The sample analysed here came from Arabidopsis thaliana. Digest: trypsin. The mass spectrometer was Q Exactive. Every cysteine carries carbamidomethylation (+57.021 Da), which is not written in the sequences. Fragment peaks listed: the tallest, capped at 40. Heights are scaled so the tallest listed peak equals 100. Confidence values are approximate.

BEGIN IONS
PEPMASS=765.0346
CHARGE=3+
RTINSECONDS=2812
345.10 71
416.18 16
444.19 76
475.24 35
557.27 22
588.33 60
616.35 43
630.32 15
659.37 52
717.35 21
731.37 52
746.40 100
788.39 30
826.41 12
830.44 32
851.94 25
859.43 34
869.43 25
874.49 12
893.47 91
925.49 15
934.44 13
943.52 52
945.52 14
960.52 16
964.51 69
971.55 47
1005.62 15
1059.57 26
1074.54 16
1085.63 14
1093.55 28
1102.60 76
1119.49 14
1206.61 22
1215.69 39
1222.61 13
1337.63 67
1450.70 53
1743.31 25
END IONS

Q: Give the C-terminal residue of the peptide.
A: R, arginine.

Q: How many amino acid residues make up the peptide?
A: The peptide is 20 residues long.

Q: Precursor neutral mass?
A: From (m/z − 1.00728) × 3 we get 2292.082 Da.

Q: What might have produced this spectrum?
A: DNDVIASQLDEEAFSALWNR [very high, 99%]

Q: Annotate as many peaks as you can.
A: y6 (746.40) | y7 (893.47) | b3 (345.10) | y8 (964.51) | y11 (1337.63) | y4 (588.33) | y12 (1450.70) | y5 (659.37) | y3 (475.24) | y9 (1093.55) | y12-NH3²⁺ (717.35) | y10 (1222.61)

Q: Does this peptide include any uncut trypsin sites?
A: None.

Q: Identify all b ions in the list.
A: b3.